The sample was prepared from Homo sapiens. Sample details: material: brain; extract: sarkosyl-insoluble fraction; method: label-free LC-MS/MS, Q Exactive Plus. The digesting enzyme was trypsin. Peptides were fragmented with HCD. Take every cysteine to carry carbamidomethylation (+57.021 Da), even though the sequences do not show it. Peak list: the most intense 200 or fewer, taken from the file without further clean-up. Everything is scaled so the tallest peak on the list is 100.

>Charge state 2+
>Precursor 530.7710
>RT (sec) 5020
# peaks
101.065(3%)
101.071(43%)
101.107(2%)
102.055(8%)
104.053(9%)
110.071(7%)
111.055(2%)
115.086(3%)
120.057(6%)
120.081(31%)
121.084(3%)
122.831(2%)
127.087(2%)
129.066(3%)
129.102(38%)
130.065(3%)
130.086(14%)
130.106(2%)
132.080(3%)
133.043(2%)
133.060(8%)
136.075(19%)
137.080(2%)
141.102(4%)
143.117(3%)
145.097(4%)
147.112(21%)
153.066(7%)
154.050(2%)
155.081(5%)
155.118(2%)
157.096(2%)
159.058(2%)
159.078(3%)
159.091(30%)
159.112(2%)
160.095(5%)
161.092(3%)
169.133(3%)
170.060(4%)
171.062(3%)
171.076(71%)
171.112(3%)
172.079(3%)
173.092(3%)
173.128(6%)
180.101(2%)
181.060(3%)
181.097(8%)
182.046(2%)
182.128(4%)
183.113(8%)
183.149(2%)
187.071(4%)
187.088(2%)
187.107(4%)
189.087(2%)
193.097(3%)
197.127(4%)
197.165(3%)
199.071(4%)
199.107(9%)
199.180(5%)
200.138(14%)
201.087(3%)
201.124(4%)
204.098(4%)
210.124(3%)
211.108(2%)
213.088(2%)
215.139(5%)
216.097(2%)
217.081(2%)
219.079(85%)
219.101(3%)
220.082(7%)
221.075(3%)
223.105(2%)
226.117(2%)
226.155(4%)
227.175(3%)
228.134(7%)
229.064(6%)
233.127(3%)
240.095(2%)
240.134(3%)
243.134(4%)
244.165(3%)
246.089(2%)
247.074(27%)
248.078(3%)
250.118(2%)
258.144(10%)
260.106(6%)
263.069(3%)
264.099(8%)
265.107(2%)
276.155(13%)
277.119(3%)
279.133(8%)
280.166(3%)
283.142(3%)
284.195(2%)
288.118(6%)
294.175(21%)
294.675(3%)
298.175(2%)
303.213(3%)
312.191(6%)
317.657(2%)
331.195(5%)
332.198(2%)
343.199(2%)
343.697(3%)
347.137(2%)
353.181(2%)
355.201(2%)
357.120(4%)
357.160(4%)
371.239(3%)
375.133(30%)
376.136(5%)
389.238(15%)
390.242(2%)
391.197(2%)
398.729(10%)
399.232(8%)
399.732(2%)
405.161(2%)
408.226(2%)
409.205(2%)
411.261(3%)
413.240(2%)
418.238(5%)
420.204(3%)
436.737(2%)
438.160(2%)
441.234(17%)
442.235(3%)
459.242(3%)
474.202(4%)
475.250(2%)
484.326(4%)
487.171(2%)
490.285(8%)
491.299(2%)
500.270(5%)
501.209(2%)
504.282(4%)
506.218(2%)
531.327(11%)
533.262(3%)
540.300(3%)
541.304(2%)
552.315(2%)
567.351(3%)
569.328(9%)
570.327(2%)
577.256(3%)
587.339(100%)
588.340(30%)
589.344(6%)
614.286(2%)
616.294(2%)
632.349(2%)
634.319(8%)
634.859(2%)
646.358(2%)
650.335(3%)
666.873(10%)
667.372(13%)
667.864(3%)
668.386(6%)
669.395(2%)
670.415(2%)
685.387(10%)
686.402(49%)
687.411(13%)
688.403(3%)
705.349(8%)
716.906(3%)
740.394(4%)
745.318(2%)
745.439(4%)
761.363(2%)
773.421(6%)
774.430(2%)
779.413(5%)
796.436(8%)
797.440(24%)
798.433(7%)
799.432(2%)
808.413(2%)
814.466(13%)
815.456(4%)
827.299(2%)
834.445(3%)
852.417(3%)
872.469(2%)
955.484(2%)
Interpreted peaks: 101.071 [imm. Q] | 101.107 [imm. K] | 102.055 [imm. E] | 104.053 [imm. M] | 129.102 [y_1-H2O] | 130.086 [y_1-NH3] | 130.106 [y_1-H2O M+1] | 147.112 [y_1] | 169.133 [int VP-CO] | 171.112 [int PT-CO] | 181.097 [int PT-H2O] | 197.127 [int VP] | 199.107 [int PT] | 200.138 [int QV-CO] | 215.139 [int TI] | 219.079 [a_2] | 220.082 [a_2 M+1] | 228.134 [int QV] | 229.064 [b_2-H2O] | 243.134 [int IE] | 247.074 [b_2] | 248.078 [b_2 M+1] | 258.144 [y_2-H2O] | 260.106 [int MQ] | 276.155 [y_2] | 280.166 [int VPT-H2O] | 294.175 [y_5 2+] | 294.675 [y_5 2+ M+1] | 298.175 [int VPT] | 312.191 [int PTI] | 347.137 [a_3] | 357.120 [b_3-H2O] | 375.133 [b_3] | 376.136 [b_3 M+1] | 389.238 [y_3] | 390.242 [y_3 M+1] | 398.729 [y_7-H2O 2+] | 399.232 [y_7-H2O 2+ M+1] | 399.732 [y_7-H2O 2+ M+2] | 411.261 [int VPTI] | 441.234 [int PTIE] | 442.235 [int PTIE M+1] | 474.202 [b_4] | 490.285 [y_4] | 569.328 [y_5-H2O] | 570.327 [y_5-H2O M+1] | 587.339 [y_5] | 588.340 [y_5 M+1] | 589.344 [y_5 M+2] | 686.402 [y_6] | 687.411 [y_6 M+1] | 797.440 [y_7-NH3] | 814.466 [y_7]
Call: DMQVPTIEK
Confidence in the match: 0.99
Modified residues: none; Chemical formula: C45H77N11O16S; Calculated monoisotopic mass: 1059.5270 Da; Explained intensity: 54%; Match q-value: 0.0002; Protein match: Protein piccolo (PCLO, Q9Y6V0); Location: 4866-4874; Organism: Homo sapiens; Measured neutral mass: 1059.527 Da